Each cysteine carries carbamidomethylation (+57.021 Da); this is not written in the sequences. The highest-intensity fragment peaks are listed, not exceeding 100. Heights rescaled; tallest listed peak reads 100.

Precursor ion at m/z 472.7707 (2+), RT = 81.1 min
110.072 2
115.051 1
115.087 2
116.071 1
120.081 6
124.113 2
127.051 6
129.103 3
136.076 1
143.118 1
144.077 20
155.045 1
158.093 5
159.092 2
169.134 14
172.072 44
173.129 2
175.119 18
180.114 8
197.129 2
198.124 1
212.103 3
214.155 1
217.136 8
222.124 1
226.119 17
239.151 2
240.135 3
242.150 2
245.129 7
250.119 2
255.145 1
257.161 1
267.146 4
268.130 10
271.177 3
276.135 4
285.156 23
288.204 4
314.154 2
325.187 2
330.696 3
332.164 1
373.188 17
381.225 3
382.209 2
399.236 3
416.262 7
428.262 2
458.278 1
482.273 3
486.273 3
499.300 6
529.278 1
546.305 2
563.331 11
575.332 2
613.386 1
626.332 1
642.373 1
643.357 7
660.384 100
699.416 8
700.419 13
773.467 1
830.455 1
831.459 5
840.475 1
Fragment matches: y5 (660.38) | b2 (172.07) | b3 (285.16) | a2 (144.08) | y1 (175.12) | PFQ internal (373.19) | y4 (563.33) | b3-NH3 (268.13) | PF-CO internal (217.14) | PF internal (245.13) | y5-NH3 (643.36) | y3 (416.26) | Imm-F (120.08) | y1-NH3 (158.09) | FQ internal (276.14) | y2 (288.20) | b3-H2O (267.15) | y5++ (330.70) | y2-NH3 (271.18) | y3-NH3 (399.24) | IPFQ internal (486.27) | b4 (382.21) | y4-NH3 (546.31) | QL internal (242.15) | QL-CO internal (214.16) | a3 (257.16) | b5 (529.28) | b2-NH3 (155.05) | y6 (773.47)
Candidate: NGIPFQLR
Match probability: 0.99
Modified residues: none
Molecular formula: C43H69N13O11
Monoisotopic mass: 943.5240 Da
Precursor mass error: +3.1 ppm
Explained intensity: 71%
Cleavages seen: 6 of 7
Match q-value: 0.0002
Measured neutral mass: 943.527 Da

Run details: The sample comes from Mus musculus. Conditions of this sample: strain: C57BL/6J; material: isolated lung alveolar type 2 cells; genotype: Sftpc I73T knock-in (I73T/CreERT). Digestion: trypsin. Instrument used: Q Exactive HF. Fragmentation used: HCD.